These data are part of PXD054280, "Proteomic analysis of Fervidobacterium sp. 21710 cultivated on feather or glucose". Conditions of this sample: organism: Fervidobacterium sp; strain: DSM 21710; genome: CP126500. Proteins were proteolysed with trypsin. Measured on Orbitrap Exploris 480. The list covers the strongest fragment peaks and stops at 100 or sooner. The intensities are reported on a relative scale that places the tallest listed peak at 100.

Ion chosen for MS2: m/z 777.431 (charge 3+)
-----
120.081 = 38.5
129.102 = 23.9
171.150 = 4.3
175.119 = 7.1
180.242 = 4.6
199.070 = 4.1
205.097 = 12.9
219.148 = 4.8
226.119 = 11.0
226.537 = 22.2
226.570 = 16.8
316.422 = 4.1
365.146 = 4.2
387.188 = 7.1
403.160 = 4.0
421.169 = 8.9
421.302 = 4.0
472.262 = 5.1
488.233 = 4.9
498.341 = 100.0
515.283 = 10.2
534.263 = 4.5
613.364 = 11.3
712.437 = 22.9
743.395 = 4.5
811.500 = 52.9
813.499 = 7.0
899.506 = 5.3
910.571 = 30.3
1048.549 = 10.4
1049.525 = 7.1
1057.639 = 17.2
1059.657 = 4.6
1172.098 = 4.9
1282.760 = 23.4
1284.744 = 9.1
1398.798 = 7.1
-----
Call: FGTDLSALKDPQFVVVDPLLR 0.99
Mods: none
Chemical formula: C108H172N26O31
Explained intensity: 69%
Backbone bonds with an ion: 11 of 20
Marked peaks: y1 = 175.119, y4 = 498.341, y5 = 613.364, y6 = 712.437, y7 = 811.500, y8 = 910.571, y9 = 1057.639, y11 = 1282.760, b2 = 205.097, b4 = 421.169, b5 = 534.263, b10 = 1048.549, b4-18 = 403.160, int. PQ = 226.119, int. GTDL = 387.188, immonium F = 120.081